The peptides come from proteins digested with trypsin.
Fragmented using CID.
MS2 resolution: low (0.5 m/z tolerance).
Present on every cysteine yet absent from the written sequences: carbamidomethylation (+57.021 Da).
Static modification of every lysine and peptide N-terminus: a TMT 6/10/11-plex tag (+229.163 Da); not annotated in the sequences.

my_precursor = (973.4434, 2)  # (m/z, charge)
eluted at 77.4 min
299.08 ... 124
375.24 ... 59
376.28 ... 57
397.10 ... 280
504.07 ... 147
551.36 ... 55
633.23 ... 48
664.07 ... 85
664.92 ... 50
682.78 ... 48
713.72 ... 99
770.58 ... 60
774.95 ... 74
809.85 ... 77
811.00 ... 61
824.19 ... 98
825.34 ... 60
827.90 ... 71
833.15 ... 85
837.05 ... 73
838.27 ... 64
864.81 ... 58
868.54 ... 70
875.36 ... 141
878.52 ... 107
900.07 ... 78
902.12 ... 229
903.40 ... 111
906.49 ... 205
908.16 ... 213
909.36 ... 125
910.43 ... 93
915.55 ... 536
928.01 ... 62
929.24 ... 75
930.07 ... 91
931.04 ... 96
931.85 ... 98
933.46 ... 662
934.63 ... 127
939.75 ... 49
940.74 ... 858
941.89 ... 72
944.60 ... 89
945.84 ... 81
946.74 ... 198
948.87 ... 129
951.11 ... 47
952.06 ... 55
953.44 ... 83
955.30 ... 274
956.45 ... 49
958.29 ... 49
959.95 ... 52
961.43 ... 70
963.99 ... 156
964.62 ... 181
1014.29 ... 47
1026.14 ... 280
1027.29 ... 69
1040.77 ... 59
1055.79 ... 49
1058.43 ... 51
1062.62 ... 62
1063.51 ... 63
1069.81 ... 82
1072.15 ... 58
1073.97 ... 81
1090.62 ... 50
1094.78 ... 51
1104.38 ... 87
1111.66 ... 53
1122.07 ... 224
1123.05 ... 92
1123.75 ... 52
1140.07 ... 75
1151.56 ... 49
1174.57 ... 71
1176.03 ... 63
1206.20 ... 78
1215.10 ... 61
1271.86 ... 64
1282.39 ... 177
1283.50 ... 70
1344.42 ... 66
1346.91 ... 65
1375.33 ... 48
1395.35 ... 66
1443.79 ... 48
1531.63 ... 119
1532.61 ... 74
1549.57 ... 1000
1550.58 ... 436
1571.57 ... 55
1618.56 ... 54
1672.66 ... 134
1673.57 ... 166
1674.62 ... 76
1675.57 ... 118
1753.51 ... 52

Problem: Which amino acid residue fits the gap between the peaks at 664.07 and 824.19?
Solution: With a residue mass of 160.03, cysteine (C) with carbamidomethylation matches the gap of 160.12.

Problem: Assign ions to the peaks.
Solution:
y3 +SLR: 375.24
y4 +E: 504.07
y5 +E: 633.23
y7 +SL: 833.15
y11: 1282.39
y12 +L: 1395.35
y14 +PG: 1549.57
b1 +S[Phospho]: 397.10
b4 +PGL: 664.07
b5 +C: 824.19
b7 +SD: 1026.14
b12: 1571.57
y10-H2O: 1104.38
y14-H2O: 1531.63
b11-H3PO4: 1344.42
b14-H3PO4: 1673.57
b14-H2O: 1753.51
p-H2O²⁺: 964.62
b5 M+1: 825.34
b7 M+1: 1027.29
y11 M+1: 1283.50
y14 M+1: 1550.58
b14-H3PO4 M+1: 1674.62

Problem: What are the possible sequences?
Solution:
1) S[Phospho]PGLCSDSSLEESLR (confidence 99%)

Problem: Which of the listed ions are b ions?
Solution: b1, b4, b5, b7 and b12.

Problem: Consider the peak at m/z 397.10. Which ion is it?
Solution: m/z: 397.10 | Ion: b1 | Description: the first residue (S), charge 1+

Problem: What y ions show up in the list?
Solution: y3, y4, y5, y7, y11, y12 and y14.